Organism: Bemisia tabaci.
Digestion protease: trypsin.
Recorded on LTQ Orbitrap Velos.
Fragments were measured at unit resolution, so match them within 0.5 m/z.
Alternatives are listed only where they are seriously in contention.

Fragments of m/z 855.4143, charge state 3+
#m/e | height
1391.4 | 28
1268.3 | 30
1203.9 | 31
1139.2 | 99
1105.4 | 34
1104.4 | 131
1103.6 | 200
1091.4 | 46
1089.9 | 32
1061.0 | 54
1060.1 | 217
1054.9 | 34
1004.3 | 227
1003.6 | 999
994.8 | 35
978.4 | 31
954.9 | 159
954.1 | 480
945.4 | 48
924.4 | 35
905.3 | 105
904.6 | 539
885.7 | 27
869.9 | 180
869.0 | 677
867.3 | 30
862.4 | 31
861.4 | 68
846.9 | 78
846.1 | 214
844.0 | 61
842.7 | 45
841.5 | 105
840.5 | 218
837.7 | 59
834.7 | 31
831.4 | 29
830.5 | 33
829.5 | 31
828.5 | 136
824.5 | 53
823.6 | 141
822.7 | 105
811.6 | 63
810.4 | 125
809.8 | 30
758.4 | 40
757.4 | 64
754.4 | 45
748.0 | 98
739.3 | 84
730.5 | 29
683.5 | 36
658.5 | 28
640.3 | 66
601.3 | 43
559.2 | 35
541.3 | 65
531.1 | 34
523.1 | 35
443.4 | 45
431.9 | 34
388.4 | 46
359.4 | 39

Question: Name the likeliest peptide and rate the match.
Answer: TGEASIVVAGGQESMSQAPHAIHMR
Estimated confidence: very strong
Other contenders: nothing close

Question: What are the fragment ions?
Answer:
y19++	1003.6
y16++	869.0
y17++	904.6
y18++	954.1
y15++	840.5
y20++	1060.1
y21++	1103.6
b9	828.5
b9-H2O	810.4
y22++	1139.2
y13++	748.0
b8-H2O or y13-NH3++	739.3
y7	861.4
b6-H2O	541.3
b8	757.4
b9-H2O isotope	811.6
b8 isotope	758.4
y12++	683.5
b6	559.2
b11-H2O	924.4
y7 isotope	862.4
b9 isotope	829.5
b7	658.5

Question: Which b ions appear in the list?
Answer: b6, b7, b8 and b9.

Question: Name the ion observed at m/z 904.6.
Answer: m/z 904.6 represents y17++, namely the last 17 residues (AGGQESMSQAPHAIHMR), charge 2+.